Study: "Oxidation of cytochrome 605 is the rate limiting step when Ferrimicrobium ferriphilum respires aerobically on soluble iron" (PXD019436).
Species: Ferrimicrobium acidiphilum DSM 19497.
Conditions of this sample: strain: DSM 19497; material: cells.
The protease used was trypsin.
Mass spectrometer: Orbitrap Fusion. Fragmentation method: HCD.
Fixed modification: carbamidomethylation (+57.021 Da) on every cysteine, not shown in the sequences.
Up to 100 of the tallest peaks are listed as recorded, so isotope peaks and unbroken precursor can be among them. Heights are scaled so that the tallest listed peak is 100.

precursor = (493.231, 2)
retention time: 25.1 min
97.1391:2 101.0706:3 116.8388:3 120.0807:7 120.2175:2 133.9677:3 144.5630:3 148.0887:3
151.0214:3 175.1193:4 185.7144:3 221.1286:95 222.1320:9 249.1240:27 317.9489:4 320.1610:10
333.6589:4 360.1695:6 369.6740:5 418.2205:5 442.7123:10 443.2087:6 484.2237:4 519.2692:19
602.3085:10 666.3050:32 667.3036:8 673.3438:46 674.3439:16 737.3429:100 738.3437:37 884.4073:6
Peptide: TFAM(ox)TGWR (prob. 99%)
Formula: C44H64N12O12S
Backbone bonds with an ion: 6 of 7
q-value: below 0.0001
Organism: Ferrimicrobium acidiphilum
Order taken from the database: G6-W7
Interpreted peaks: y6 (737.3429); a2 (221.1286); y6-CH4SO (673.3438); y6 13C (738.3437); y5 (666.3050); b2 (249.1240); y4 (519.2692); y6-CH4SO 13C (674.3439); b3 (320.1610); y5-CH4SO (602.3085); y7^2 (442.7123); a2 13C (222.1320); y5 13C (667.3036); imm F (120.0807); y6-H2O^2 (360.1695); y7 (884.4073); y3 (418.2205); y5^2 (333.6589); precursor-H2O^2 (484.2237); y1 (175.1193)